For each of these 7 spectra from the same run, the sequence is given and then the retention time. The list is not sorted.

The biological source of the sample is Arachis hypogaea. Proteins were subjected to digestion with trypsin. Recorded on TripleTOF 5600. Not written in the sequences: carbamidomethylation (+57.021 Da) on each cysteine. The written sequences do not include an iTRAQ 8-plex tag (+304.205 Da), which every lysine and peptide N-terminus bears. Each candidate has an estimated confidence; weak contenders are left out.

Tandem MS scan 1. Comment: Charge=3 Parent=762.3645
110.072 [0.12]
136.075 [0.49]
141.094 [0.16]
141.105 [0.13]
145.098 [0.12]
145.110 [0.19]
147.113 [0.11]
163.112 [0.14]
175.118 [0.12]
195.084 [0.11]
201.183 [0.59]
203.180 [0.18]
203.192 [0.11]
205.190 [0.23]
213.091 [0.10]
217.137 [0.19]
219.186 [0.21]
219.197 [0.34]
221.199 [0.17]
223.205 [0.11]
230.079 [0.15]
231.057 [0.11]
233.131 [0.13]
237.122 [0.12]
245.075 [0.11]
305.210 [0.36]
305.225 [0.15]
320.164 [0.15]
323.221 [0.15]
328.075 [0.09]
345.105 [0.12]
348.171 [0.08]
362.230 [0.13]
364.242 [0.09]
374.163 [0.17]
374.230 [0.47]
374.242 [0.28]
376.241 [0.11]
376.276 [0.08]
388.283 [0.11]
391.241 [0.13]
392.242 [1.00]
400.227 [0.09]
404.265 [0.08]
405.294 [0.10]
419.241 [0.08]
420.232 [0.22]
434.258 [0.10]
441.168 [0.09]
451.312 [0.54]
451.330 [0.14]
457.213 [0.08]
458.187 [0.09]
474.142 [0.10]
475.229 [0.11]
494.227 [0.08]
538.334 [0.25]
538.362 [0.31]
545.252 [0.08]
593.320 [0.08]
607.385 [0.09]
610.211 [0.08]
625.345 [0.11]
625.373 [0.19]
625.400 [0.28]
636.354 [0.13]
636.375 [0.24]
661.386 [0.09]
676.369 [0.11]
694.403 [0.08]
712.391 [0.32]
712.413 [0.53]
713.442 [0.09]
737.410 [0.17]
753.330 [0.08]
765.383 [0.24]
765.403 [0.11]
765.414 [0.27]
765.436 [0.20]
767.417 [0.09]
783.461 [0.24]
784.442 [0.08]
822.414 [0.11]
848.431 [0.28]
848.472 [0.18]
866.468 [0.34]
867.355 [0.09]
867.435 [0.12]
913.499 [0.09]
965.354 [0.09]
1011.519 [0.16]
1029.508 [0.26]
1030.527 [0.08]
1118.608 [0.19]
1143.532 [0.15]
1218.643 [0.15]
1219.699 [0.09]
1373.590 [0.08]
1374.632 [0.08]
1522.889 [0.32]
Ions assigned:
- y1 +K, 451.31
- y3 +SS, 625.37
- y4 +S, 712.41
- y5 +A, 783.46
- b1 +S, 392.24
- b3 +PF, 636.38
- b4 +E, 765.40
- b5 +T, 866.47
- b6 +Y, 1029.51
- b9 +NDD, 1373.59
- y4-H2O, 694.40
- y5-H2O, 765.44
- b5-H2O, 848.43
- b6-H2O, 1011.52
- a1, 364.24
- a4, 737.41
- NDD internal, 345.11
- NDDE internal, 474.14
- Imm-Y, 136.08
- whole tag, 305.21
Candidate sequences:
1. SPFETYNDDEASSSK | 99%
Elution time: 15.4 minutes

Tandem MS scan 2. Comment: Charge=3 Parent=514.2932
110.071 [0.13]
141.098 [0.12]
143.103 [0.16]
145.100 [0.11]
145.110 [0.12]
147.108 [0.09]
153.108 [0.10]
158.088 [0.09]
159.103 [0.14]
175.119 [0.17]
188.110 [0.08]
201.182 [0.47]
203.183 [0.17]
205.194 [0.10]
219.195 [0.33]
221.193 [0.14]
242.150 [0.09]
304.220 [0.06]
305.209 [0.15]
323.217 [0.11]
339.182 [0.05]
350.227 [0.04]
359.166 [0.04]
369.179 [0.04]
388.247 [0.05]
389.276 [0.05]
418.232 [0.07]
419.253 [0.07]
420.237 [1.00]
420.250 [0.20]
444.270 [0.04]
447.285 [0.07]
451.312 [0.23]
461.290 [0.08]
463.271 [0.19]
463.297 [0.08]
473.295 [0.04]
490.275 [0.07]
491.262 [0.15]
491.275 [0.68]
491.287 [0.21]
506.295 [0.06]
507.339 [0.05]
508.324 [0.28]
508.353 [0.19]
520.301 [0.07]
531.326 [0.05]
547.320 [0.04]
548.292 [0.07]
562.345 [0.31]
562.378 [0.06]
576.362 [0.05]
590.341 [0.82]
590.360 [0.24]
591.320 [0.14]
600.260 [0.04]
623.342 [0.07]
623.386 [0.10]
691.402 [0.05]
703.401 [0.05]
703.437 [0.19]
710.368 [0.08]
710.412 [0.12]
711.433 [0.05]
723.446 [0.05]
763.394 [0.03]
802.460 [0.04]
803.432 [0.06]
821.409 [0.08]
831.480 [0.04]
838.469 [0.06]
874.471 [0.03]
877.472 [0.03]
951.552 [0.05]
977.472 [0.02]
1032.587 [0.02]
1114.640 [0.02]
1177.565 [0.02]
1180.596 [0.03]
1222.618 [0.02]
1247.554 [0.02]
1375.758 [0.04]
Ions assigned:
- y1 +K, 451.31
- y4 +SDG, 710.41
- y5 +Q, 838.47
- y6 +I, 951.55
- b1 +D, 420.24
- b2 +A, 491.28
- b3 +V, 590.34
- b4 +I, 703.44
- b5 +Q, 831.48
- y7-H2O, 1032.59
- a3, 562.35
- whole tag, 305.21
Candidate sequences:
1. DAVIQSDGK | 99%
Elution time: 7.8 minutes

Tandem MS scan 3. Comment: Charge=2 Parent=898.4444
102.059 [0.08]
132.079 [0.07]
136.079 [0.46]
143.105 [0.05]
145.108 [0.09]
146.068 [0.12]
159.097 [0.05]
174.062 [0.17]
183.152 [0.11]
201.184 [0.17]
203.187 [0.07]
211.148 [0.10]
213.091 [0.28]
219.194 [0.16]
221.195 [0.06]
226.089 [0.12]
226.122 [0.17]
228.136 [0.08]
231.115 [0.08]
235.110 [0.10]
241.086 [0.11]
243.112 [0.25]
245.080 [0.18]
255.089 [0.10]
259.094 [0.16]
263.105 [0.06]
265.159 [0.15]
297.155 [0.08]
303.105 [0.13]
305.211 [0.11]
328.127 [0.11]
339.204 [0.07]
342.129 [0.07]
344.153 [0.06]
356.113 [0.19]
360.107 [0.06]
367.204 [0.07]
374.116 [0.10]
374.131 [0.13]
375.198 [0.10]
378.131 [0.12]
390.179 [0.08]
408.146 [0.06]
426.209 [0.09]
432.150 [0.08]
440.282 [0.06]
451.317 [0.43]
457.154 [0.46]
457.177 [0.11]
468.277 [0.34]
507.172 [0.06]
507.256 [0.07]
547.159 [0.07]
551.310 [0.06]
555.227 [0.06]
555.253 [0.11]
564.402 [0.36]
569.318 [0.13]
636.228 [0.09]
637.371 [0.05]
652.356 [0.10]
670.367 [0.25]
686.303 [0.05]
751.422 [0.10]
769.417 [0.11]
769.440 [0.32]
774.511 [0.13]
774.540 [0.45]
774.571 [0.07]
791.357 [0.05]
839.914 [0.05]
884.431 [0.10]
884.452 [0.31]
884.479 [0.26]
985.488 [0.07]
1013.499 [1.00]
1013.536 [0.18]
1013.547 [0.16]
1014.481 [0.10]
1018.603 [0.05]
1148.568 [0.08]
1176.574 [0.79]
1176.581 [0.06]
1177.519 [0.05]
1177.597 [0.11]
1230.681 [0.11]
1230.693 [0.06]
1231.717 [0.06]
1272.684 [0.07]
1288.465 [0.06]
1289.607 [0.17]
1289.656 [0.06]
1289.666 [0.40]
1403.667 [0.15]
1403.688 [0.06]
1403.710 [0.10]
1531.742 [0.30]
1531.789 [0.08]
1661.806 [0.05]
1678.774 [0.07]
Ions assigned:
- y2 +FV, 265.16
- y4 +NQ, 507.26
- b1 +Y, 468.28
- b2 +T, 569.32
- b3 +T, 670.37
- b4 +V, 769.44
- b5 +D, 884.48
- b6 +E, 1013.50
- b7 +Y, 1176.57
- b8 +L, 1289.66
- b9 +N, 1403.71
- b10 +Q, 1531.74
- b2-H2O, 551.31
- b3-H2O, 652.36
- b4-H2O, 751.42
- b11-NH3, 1661.81
- a1, 440.28
- NQF internal, 390.18
- Imm-Y, 136.08
- whole tag, 305.21
Candidate sequences:
1. YTTVDEYLNQFV | 99%
Elution time: 55.5 minutes

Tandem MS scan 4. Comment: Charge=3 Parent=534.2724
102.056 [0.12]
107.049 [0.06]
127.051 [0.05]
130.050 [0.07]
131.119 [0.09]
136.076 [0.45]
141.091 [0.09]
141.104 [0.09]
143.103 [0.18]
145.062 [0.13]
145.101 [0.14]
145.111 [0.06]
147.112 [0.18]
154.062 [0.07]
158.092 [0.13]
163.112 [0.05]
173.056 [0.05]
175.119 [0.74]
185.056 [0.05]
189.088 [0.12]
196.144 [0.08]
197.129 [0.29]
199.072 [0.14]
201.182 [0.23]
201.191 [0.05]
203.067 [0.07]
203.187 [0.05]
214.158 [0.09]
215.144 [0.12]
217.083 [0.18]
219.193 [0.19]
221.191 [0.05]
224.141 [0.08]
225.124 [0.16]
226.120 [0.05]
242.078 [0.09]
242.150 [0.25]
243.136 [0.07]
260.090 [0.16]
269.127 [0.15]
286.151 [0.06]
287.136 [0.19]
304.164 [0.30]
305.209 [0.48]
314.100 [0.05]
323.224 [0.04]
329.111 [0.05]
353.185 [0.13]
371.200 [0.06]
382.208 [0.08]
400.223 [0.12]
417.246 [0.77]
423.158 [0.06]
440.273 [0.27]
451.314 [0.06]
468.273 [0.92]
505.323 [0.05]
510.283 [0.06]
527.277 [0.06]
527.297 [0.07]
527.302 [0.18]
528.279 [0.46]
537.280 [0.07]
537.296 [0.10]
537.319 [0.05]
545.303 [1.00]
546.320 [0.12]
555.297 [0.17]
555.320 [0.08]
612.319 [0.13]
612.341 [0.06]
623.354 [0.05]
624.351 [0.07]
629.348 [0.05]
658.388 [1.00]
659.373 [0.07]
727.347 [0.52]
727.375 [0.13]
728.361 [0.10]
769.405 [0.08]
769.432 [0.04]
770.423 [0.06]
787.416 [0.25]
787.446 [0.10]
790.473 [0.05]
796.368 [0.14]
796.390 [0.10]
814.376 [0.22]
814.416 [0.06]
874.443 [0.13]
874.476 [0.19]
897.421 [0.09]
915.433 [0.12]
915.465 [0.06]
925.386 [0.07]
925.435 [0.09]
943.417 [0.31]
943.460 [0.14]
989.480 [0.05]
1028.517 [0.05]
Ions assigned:
- y1 +R, 175.12
- y2 +E, 304.16
- y3 +L, 417.25
- y4 +Q, 545.30
- y5 +L, 658.39
- y6 +E, 787.42
- y7 +S, 874.48
- y8 +D, 989.48
- b1 +Y, 468.27
- b2 +S, 555.30
- b3 +G, 612.32
- b4 +D, 727.35
- b5 +S, 814.38
- b6 +E, 943.42
- y1-NH3, 158.09
- y2-H2O, 286.15
- y2-NH3, 287.14
- y3-NH3, 400.22
- y4-H2O, 527.30
- y6-H2O, 769.43
- y9-H2O, 1028.52
- b2-H2O, 537.30
- b5-H2O, 796.37
- b6-H2O, 925.44
- a1, 440.27
- a2, 527.30
- a6, 915.43
- precursor-H2O³⁺, 528.28
- SG internal, 145.06
- GD internal, 173.06
- SE-H2O internal, 199.07
- SE internal, 217.08
- LQ internal, 242.15
- Imm-Y, 136.08
- whole tag, 305.21
Candidate sequences:
1. YSGDSELQLER | 99%
Elution time: 15.6 minutes

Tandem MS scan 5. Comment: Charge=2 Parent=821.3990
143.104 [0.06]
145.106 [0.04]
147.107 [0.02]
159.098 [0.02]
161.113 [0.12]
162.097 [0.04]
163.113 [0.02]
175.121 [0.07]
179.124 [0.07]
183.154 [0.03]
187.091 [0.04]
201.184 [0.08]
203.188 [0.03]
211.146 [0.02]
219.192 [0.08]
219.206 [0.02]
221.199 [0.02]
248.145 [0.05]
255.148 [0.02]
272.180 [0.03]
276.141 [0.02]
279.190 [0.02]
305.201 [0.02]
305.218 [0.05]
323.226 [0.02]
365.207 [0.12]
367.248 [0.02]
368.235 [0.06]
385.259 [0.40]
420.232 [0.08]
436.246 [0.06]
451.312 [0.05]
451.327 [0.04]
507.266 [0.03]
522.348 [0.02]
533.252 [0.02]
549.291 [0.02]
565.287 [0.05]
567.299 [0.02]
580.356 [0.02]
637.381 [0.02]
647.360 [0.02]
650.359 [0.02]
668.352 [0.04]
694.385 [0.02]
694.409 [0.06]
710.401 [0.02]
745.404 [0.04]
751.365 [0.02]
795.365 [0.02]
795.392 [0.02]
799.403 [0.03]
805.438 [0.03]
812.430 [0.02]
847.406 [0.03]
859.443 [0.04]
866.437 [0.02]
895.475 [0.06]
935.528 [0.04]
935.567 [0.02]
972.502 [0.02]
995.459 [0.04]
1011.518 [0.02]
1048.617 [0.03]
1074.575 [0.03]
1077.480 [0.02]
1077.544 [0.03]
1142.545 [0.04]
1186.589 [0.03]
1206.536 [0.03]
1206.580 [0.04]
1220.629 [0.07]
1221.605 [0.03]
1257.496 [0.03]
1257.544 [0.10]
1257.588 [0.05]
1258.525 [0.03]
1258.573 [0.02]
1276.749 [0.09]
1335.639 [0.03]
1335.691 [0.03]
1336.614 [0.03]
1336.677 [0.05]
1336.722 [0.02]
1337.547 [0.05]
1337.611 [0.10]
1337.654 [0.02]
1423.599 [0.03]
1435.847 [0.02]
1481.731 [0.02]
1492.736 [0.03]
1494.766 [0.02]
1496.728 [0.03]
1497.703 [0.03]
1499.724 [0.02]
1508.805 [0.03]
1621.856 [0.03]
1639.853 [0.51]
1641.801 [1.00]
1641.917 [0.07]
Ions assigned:
- y1 +R, 175.12
- y3 +PI, 385.26
- y5 +FD, 647.36
- y9, 1077.54
- y10 +E, 1206.58
- b1 +M, 436.25
- b2 +E, 565.29
- b4 +TE, 795.39
- b5 +A, 866.44
- b6 +E, 995.46
- b7 +F, 1142.55
- b8 +D, 1257.54
- y3-H2O, 367.25
- y3-NH3, 368.24
- b9-H2O, 1336.61
Candidate sequences:
1. METEAEFDPIR | 99%
Elution time: 25.5 minutes

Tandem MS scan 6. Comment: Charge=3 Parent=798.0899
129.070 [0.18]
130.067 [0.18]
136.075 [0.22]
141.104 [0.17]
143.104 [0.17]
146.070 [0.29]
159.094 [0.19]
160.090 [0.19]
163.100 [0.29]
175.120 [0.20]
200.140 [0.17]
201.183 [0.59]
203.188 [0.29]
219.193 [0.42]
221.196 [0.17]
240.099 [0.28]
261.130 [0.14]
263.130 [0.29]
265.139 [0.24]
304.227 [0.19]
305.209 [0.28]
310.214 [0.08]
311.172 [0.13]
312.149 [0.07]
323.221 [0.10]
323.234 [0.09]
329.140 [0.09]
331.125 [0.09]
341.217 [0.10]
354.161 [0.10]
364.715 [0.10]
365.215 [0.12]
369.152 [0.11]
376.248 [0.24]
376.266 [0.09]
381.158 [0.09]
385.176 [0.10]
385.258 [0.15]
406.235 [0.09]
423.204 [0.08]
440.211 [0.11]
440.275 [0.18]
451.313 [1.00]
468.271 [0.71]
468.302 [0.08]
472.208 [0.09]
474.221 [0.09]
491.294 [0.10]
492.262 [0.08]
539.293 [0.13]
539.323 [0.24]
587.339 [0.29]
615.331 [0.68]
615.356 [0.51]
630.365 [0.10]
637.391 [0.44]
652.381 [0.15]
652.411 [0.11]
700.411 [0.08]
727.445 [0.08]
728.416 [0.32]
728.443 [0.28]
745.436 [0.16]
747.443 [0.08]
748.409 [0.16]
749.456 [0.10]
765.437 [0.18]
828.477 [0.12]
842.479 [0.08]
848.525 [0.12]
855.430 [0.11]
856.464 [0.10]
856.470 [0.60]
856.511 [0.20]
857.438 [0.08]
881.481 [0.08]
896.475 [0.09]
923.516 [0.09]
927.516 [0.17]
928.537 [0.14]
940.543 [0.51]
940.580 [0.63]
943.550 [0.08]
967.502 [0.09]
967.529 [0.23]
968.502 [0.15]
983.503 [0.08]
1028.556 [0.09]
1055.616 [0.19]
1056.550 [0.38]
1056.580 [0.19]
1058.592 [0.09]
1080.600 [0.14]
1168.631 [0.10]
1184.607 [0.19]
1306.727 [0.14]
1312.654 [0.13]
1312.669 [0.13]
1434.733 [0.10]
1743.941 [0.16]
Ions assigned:
- y1 +K, 451.31
- y2 +W, 637.39
- y3 +Q, 765.44
- y5 +SD, 967.50
- y6 +L, 1080.60
- b1 +Y, 468.27
- b2 +F, 615.33
- b3 +L, 728.42
- b4 +Q, 856.47
- b5 +A, 927.52
- b6 +E, 1056.55
- b7 +Q, 1184.61
- b8 +Q, 1312.67
- y3-NH3, 748.41
- a1, 440.28
- a2, 587.34
- a6, 1028.56
- QAE internal, 329.14
- Imm-Y, 136.08
- Imm-W, 159.09
- whole tag, 305.21
Candidate sequences:
1. YFLQAEQQLSDQWK | 99%
Elution time: 46.6 minutes

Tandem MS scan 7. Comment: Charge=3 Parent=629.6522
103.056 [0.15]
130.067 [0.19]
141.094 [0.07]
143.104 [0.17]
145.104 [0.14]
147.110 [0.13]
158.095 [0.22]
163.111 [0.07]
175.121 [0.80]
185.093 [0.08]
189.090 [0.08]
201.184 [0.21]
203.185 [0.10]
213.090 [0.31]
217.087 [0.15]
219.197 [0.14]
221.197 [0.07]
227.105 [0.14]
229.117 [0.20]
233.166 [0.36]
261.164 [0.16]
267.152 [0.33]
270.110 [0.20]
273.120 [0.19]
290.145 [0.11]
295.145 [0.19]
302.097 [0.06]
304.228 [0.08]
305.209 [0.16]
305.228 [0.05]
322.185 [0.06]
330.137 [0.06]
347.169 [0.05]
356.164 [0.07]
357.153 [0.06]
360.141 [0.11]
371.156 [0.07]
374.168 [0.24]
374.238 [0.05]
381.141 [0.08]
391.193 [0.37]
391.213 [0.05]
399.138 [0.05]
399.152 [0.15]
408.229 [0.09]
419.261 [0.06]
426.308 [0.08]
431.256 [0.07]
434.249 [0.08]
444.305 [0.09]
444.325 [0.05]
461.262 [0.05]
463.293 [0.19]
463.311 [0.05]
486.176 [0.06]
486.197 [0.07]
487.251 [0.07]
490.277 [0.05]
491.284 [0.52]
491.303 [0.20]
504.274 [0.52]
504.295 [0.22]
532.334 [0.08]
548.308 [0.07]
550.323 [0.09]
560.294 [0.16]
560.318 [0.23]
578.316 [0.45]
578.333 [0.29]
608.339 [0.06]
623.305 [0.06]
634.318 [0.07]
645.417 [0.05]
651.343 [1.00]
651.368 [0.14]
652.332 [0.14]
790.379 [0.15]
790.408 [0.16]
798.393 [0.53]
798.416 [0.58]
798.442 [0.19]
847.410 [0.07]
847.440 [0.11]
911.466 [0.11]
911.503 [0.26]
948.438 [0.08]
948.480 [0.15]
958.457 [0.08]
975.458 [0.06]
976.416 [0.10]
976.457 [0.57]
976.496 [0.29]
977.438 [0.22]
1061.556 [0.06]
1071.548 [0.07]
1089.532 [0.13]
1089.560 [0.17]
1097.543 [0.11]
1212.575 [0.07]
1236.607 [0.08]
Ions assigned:
- y1 +R, 175.12
- y2 +D, 290.15
- y3 +T, 391.19
- y4 +I, 504.27
- y5 +F, 651.34
- y6 +F, 798.42
- y7 +L, 911.50
- y9 +GE, 1097.54
- y10 +D, 1212.58
- b1 +W, 491.28
- b2 +S, 578.32
- b4 +PD, 790.41
- b5 +G, 847.41
- b6 +E, 976.46
- b7 +L, 1089.56
- b8 +F, 1236.61
- y1-NH3, 158.10
- y2-NH3, 273.12
- y3-NH3, 374.17
- y4-NH3, 487.25
- y5-NH3, 634.32
- b2-H2O, 560.32
- b6-H2O, 958.46
- b7-H2O, 1071.55
- a1, 463.29
- a2, 550.32
- a7, 1061.56
- FF internal, 295.15
- DGE internal, 302.10
- LFF internal, 408.23
- whole tag, 305.21
Candidate sequences:
1. WSPDGELFFITDR | 99%
Elution time: 48.5 minutes